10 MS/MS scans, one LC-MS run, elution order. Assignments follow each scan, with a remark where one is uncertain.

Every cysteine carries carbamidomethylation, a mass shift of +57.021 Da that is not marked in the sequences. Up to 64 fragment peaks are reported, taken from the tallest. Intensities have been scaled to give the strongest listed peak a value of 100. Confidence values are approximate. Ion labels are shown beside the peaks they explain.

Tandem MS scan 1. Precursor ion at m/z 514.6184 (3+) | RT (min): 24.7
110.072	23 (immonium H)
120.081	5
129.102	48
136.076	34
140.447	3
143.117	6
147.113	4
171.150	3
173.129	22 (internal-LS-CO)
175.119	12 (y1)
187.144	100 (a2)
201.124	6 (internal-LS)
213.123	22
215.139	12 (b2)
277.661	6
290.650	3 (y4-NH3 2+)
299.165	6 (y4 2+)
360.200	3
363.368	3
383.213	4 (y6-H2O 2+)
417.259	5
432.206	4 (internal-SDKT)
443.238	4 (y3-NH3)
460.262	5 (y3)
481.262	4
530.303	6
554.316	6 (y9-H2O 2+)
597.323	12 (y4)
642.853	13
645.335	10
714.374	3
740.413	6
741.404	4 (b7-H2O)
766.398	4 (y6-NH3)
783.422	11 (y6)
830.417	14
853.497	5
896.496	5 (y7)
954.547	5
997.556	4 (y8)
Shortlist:
1) TLSDKTLSVHK(carb)NR 75%
2) (carb)-TLSDKTLSVHKNR 10%

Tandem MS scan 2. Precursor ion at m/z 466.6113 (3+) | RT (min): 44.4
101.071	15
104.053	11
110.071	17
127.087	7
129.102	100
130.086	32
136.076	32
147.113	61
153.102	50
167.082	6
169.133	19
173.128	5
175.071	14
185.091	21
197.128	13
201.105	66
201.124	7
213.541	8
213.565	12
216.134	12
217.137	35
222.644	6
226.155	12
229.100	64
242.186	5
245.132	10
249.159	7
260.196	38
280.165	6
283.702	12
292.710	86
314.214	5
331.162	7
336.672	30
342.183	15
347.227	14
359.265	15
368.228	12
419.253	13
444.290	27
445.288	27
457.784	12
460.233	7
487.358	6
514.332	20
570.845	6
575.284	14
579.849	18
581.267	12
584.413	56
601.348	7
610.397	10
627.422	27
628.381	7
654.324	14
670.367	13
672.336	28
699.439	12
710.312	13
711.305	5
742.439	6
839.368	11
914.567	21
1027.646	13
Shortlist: unknown

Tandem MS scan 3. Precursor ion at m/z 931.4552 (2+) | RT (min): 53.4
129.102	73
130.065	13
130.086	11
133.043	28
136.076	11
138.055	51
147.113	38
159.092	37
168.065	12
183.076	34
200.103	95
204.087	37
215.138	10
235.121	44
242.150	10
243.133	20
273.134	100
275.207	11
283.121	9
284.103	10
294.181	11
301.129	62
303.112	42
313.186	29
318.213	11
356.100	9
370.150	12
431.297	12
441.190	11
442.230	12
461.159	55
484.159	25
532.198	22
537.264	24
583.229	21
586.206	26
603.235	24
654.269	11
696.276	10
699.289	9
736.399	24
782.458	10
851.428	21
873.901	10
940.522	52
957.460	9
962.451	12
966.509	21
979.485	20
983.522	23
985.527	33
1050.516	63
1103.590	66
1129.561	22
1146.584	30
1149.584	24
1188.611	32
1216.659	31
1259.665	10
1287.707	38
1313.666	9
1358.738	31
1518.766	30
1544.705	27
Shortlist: unassigned

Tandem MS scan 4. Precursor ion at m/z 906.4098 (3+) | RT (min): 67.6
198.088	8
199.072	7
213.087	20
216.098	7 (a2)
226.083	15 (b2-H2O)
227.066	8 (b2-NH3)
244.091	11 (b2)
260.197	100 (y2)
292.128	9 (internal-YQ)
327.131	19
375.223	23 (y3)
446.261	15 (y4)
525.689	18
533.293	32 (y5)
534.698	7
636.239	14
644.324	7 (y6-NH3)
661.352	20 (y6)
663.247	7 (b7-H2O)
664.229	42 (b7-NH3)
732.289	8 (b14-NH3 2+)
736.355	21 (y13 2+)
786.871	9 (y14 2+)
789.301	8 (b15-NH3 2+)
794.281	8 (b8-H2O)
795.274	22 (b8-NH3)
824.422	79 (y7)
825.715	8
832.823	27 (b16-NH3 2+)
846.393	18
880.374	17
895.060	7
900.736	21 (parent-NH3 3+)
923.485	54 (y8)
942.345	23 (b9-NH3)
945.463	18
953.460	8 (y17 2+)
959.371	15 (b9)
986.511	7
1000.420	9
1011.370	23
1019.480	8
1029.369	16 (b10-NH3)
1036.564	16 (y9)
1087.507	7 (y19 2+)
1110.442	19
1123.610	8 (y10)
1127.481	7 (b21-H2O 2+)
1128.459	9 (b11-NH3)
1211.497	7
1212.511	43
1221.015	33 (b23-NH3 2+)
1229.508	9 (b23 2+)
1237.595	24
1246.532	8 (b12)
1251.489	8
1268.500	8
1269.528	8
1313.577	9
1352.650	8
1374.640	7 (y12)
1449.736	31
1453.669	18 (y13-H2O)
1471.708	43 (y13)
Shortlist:
1) QDGGGEHMFSVTPDNSLVYQSADLK and a sodium ion in place of a proton (+21.982 Da), position not fixed by the fragments 90%

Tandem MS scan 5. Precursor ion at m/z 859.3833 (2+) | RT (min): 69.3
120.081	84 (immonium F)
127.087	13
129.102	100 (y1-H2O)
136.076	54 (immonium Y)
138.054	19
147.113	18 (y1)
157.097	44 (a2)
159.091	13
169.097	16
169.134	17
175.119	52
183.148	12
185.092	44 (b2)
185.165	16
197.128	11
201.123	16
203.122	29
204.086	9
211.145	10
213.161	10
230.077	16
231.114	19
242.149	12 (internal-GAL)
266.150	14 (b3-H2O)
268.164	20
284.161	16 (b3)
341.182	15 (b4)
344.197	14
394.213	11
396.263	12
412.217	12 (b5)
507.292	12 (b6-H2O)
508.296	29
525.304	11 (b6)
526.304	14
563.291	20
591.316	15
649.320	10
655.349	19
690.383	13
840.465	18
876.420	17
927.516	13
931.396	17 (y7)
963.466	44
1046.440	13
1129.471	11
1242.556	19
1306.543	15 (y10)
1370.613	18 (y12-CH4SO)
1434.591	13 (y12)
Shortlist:
1) SPVGALM(ox)DYACNFEK 75%

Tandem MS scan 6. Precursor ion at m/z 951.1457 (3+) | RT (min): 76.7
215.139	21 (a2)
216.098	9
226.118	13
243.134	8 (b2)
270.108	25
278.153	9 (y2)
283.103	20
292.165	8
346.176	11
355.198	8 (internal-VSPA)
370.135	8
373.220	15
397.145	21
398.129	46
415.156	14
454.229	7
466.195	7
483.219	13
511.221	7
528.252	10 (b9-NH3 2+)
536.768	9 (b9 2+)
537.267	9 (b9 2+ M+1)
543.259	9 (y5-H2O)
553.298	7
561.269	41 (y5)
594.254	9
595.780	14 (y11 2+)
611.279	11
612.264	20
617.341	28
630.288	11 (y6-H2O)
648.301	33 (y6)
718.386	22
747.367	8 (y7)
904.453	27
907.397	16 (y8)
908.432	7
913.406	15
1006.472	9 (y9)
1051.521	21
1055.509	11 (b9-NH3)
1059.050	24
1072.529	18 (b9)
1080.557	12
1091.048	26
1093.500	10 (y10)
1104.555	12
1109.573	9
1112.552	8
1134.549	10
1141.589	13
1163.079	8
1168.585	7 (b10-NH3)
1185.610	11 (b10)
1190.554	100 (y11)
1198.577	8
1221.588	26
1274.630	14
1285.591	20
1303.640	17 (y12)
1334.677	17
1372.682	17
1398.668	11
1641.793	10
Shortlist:
1) EISQEKK(carb)DAIYSILPSVCVSPADMK 35%
2) EISQEK(carb)KDAIYSILPSVCVSPADMK 35%
3) (carb)-EISQEKKDAIYSILPSVCVSPADMK 10%

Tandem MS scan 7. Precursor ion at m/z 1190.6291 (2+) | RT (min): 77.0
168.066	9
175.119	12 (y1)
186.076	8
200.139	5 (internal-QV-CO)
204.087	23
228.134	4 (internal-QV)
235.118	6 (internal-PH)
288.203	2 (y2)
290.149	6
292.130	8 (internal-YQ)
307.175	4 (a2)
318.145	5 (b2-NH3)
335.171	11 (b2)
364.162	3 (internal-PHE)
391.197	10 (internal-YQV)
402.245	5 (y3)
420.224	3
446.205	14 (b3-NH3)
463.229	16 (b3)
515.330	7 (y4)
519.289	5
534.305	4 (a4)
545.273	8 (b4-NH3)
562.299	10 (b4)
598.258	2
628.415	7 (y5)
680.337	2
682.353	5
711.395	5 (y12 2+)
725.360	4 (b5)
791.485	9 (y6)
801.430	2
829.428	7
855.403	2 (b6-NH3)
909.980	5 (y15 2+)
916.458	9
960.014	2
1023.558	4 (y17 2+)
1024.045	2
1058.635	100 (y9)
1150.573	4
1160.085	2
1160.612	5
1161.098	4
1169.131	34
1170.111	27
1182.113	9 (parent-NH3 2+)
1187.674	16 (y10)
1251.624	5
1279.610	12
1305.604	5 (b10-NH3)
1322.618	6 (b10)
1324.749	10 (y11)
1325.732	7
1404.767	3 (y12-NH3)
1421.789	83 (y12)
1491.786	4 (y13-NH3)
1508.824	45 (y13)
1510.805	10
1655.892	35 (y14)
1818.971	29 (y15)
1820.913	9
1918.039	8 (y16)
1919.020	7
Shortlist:
1) K(carb)YQVYFSPHEPGIYILNIR 80%
2) (carb)-KYQVYFSPHEPGIYILNIR 10%

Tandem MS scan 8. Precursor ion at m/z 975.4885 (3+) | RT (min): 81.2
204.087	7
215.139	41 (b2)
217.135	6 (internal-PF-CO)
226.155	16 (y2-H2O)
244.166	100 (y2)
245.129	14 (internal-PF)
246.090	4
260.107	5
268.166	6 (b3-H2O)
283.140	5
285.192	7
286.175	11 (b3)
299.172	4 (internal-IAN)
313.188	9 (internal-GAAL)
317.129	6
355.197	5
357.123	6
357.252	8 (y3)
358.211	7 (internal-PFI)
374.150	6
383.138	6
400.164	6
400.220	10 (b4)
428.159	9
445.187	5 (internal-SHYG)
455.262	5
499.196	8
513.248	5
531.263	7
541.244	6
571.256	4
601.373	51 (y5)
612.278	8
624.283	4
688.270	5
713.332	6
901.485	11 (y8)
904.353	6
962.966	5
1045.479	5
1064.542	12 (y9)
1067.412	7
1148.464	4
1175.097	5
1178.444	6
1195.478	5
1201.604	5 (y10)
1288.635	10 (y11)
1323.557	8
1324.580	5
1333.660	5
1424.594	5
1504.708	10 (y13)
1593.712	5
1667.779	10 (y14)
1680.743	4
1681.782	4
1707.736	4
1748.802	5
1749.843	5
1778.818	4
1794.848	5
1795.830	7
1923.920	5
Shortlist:
1) TIANM(ox)GAALIKRYTDSHYGQDPFIPK at M+1 55%
2) TIAN(deam)M(ox)GAALIKRYTDSHYGQDPFIPK 30%

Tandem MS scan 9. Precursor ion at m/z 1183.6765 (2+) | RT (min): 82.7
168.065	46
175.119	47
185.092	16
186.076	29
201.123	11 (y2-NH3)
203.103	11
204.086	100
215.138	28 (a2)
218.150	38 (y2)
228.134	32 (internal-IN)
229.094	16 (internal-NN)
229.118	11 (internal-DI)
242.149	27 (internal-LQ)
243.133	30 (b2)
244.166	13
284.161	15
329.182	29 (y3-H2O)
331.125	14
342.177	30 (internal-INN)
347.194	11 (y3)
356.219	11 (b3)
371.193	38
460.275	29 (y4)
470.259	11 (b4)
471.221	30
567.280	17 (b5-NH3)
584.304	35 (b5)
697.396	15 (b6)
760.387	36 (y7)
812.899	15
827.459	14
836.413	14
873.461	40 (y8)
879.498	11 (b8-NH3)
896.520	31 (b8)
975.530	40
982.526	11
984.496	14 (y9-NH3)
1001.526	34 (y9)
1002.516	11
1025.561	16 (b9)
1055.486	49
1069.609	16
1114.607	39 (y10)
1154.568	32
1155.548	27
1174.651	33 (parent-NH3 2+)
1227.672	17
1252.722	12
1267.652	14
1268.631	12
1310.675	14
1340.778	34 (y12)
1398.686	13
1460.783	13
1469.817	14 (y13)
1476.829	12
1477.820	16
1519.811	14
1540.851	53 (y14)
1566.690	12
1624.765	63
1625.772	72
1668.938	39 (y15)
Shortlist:
1) ELINNLKAELLLQLNADIEAK at M+1 99%

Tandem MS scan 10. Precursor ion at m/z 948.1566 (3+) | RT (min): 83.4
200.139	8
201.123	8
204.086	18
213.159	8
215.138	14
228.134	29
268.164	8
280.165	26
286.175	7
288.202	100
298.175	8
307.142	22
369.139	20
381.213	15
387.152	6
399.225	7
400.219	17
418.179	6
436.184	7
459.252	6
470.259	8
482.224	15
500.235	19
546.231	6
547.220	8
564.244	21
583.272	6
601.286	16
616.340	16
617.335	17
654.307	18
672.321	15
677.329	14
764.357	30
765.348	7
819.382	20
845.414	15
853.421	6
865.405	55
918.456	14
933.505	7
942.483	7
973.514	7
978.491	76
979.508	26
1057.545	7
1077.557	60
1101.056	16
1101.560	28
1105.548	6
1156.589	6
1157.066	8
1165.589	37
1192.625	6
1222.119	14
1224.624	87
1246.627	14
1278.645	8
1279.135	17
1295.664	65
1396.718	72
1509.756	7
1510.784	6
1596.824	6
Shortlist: none found

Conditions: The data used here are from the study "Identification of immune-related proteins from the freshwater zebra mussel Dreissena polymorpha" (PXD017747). Sampled organism(s): Dreissena polymorpha. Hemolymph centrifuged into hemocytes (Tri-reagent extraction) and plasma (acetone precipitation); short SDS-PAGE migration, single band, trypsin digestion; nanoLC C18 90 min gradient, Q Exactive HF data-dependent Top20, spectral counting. The digest was prepared with trypsin. Instrument for these spectra: Q Exactive HF.